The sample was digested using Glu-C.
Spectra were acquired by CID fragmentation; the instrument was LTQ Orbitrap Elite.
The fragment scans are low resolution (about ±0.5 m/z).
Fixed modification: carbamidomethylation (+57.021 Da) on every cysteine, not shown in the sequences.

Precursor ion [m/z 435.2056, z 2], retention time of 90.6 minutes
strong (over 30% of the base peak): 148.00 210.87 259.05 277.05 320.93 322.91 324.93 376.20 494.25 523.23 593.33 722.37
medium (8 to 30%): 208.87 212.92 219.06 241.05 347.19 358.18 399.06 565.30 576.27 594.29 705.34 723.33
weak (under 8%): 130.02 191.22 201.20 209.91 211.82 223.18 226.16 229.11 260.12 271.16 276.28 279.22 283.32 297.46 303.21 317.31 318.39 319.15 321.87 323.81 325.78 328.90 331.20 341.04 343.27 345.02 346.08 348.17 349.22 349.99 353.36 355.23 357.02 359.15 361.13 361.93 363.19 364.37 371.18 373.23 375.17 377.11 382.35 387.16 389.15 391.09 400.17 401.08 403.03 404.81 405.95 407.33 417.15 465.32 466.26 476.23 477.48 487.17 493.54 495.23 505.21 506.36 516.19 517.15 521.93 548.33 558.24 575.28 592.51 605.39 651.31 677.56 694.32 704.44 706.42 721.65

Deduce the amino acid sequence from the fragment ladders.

The neutral mass is 868.397 Da for the 2+ precursor at m/z 435.2056.

The y-ion series, read from the C-terminus, with a start of 19.018 (water plus a proton):
y1 148.00: +128.98 = E
y2 277.05: +129.05 = E
y3 376.20: +99.15 = V
y4 523.23: +147.03 = F
y5 651.31: +128.08 = K/Q
Delta (MH+ - last y): 218.09 = a gap that fits A + F, or A + M(+15.99), or M + S (order open)

b series, read from the N-terminus, beginning at a proton (1.007):
b2 219.06: +218.05 = a gap that fits A + F, or A + M(+15.99), or M + S (order open)
b3 347.19: +128.13 = K/Q
b4 494.25: +147.06 = F
b5 593.33: +99.08 = V
b6 722.37: +129.04 = E
Last b -> MH+ - H2O (whole peptide): 129.02 = E

Result: <gap 218.05>(K/Q)FVEE, incomplete where a mass is shown.

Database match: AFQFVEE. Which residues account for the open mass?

218.05: AF, 218.106 by calculation
Peptide mass: 868.397 Da (calculated).

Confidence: 0.99
Ions assigned:
  593.33 b5
  722.37 b6
  277.05 y2
  376.20 y3
  523.23 y4
  494.25 b4
  148.00 y1
  347.19 b3
  576.27 b5-NH3
  358.18 y3-H2O
  705.34 b6-NH3
  594.29 b5 isotope
  565.30 a5
  219.06 b2
  723.33 b6 isotope
  130.02 y1-H2O
  191.22 a2
  505.21 y4-H2O
  651.31 y5
  704.44 b6-H2O
  495.23 b4 isotope
  466.26 a4
  377.11 y3 isotope
  575.28 b5-H2O
  476.23 b4-H2O
  359.15 y3-H2O isotope
  706.42 b6-NH3 isotope
  506.36 y4-H2O isotope